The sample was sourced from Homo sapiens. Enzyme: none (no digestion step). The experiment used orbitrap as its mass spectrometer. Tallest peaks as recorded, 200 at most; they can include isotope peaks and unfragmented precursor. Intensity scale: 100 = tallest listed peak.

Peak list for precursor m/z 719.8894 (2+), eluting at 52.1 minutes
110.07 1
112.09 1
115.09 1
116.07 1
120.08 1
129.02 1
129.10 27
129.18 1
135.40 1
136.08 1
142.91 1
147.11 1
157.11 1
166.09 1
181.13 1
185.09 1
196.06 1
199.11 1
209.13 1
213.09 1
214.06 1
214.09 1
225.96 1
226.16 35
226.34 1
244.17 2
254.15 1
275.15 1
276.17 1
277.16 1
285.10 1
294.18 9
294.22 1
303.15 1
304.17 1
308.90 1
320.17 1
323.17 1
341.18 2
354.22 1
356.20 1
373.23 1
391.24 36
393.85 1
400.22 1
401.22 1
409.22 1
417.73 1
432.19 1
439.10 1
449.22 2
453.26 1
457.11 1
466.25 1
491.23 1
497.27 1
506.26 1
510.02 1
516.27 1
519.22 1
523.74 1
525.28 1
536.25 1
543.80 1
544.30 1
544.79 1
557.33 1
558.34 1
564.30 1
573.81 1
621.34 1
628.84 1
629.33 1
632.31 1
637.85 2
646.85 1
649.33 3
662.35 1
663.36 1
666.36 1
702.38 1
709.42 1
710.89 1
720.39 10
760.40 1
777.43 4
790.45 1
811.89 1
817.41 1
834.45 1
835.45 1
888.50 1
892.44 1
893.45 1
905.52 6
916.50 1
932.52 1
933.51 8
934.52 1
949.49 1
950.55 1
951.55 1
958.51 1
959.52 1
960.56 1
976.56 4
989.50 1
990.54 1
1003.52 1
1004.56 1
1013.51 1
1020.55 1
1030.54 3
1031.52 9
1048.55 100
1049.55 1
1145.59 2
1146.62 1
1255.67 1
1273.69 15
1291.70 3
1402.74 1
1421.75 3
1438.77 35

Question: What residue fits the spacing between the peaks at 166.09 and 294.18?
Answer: The gap is 128.09, which matches lysine (K), residue mass 128.09.

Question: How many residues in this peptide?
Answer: Length: 12 residues.

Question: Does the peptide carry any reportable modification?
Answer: No, there is none to report.

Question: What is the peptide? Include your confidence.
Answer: RYESLKGVDPKF, firm, 99%

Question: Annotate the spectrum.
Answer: 112.09 (imm R-NH3) | 120.08 (imm F) | 136.08 (imm Y) | 166.09 (y1) | 185.09 (internal-DP-CO) | 213.09 (internal-DP) | 226.16 (internal-PK) | 276.17 (y2-H2O) | 277.16 (y2-NH3) | 294.18 (y2) | 303.15 (b2-NH3) | 320.17 (b2) | 323.17 (y6-NH3^2) | 341.18 (internal-DPK) | 373.23 (y3-H2O) | 391.24 (y3) | 400.22 (internal-KGVD) | 417.73 (b7^2) | 432.19 (b3-NH3) | 449.22 (b3) | 506.26 (y4) | 516.27 (b9-NH3^2) | 519.22 (b4-NH3) | 536.25 (b4) | 564.30 (b10-H2O^2) | 621.34 (a5) | 628.84 (b11-NH3^2) | 632.31 (b5-NH3) | 649.33 (b5) | 662.35 (y6) | 663.36 (y6 isotope) | 710.89 (precursor-H2O^2) | 760.40 (b6-NH3) | 777.43 (b6) | 790.45 (y7) | 834.45 (b7) | 835.45 (b7 isotope) | 905.52 (a8) | 916.50 (b8-NH3) | 933.51 (b8) | 934.52 (b8 isotope) | 1020.55 (a9) | 1030.54 (b9-H2O) | 1031.52 (b9-NH3) | 1048.55 (b9) | 1049.55 (b9 isotope) | 1145.59 (b10) | 1255.67 (b11-H2O) | 1273.69 (b11) | 1438.77 (precursor)

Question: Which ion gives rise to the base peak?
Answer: Peak at m/z 1048.55, assigned b9: the first 9 residues (RYESLKGVD), charge 1+.